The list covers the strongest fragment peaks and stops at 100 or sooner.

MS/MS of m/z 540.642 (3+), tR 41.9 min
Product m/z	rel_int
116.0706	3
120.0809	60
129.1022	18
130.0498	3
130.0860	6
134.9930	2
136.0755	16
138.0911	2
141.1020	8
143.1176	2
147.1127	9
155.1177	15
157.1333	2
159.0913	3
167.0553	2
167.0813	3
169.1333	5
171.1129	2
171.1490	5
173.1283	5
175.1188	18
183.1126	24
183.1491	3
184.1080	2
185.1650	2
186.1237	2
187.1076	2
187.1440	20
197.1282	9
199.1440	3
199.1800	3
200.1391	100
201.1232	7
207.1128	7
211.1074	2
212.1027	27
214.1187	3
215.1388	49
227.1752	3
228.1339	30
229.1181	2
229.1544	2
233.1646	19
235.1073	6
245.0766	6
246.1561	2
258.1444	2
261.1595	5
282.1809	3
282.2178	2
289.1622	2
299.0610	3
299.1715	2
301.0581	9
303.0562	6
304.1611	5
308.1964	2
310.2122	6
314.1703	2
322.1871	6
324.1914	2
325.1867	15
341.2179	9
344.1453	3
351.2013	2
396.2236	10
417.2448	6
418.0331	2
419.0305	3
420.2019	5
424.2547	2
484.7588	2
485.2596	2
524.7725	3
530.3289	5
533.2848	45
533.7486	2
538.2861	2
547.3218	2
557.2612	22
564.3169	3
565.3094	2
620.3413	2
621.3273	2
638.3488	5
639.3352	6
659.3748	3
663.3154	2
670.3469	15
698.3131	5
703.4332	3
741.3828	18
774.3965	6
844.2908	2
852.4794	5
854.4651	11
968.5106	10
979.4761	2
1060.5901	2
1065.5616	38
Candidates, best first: {"NLLTIPNLAIHMNR": "confident, 99%"}
Intensity explained: 43%
Backbone bonds with an ion: 11 of 13
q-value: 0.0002
Peak assignments: a2 200.1391; y9++ 533.2848; y9 1065.5616; b2 228.1339; y4 557.2612; y6 741.3828; y1 175.1188; internal IPN 325.1867; y5 670.3469; y7 854.4651; y8 968.5106; internal PNLA 396.2236; b3 341.2179; internal AIH 322.1871; y3 420.2019; y9-NH3++ 524.7725; y8++ M+1 485.2596; y8++ 484.7588; b4-H2O 424.2547; y2 289.1622; internal NLA 299.1715; b2-NH3 211.1074; b3-NH3 324.1914

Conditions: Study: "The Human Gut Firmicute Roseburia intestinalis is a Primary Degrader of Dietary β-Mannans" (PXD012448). The sample is from Roseburia intestinalis L1-82. Sample details: strain: L1-82; genome: PRJNA30005; medium: YCFA with 0.5% acetylated galactoglucomannan; time: mid-exponential phase. The digest was prepared with trypsin. Instrument = Q Exactive; fragmentation = HCD.